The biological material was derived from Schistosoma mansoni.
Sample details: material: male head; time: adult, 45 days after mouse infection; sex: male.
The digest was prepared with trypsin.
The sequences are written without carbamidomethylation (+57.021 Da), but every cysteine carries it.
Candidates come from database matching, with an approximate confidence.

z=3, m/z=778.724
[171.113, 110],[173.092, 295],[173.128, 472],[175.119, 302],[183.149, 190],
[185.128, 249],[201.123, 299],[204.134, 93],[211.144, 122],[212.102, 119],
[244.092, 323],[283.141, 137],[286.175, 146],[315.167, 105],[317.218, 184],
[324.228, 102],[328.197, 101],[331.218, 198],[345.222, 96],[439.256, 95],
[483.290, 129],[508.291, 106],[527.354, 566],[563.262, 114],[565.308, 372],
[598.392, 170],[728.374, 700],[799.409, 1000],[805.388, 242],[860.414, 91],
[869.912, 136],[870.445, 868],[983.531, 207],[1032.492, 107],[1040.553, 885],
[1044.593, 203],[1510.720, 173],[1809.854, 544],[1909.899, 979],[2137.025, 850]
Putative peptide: LAACFLDSMATLGLAAYGYGIR (0.99)
Modifications: only the fixed ones
Formula: C105H164N26O30S2
Monoisotopic mass: 2333.1548 Da
Share of listed intensity explained: 46%
Precursor neutral mass: 2333.150 Da
Order taken from the database: L1-A2, A3-F5, L6-L12, G20-I21
Interpreted peaks: int(LG) at 171.113, int(AT) at 173.092, y1+ at 175.119, b2+ at 185.128, int(ATL) at 286.175, y3-NH3+ at 328.197, y3+ at 345.222, y4+ at 508.291, b5+ at 563.262, y5+ at 565.308, y6+ at 728.374, y7+ at 799.409, y8+ at 870.445, y9+ at 983.531, y10+ at 1040.553